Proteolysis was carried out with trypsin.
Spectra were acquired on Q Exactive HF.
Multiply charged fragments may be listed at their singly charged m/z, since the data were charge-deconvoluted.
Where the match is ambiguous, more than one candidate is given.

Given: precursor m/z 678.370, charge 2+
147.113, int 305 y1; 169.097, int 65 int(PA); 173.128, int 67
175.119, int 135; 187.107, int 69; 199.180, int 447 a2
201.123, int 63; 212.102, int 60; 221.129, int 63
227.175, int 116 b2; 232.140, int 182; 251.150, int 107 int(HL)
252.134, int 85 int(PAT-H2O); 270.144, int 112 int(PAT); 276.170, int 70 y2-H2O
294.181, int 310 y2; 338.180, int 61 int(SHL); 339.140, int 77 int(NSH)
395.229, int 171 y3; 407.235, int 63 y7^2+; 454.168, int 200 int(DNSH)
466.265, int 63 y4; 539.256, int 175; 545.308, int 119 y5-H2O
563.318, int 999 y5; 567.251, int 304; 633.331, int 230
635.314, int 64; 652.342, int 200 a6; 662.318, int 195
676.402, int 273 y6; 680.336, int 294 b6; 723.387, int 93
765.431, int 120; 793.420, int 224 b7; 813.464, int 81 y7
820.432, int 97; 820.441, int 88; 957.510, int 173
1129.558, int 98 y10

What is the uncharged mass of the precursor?
That works out to 1354.725 Da: (m/z − 1.00728) × 2.

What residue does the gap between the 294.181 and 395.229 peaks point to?
The difference is 101.048, which corresponds to threonine (T), residue mass 101.048.

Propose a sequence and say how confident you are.
- LLDNSHLPATFK (firm)

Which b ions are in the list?
b2, b6 and b7.

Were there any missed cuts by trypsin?
No missed sites.

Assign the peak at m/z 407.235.
Ion: y7^2+. m/z: 407.235. Corresponds to the last 7 residues (HLPATFK), charge 2+.

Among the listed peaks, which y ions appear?
y1, y2, y3, y4, y5, y6, y7 and y10.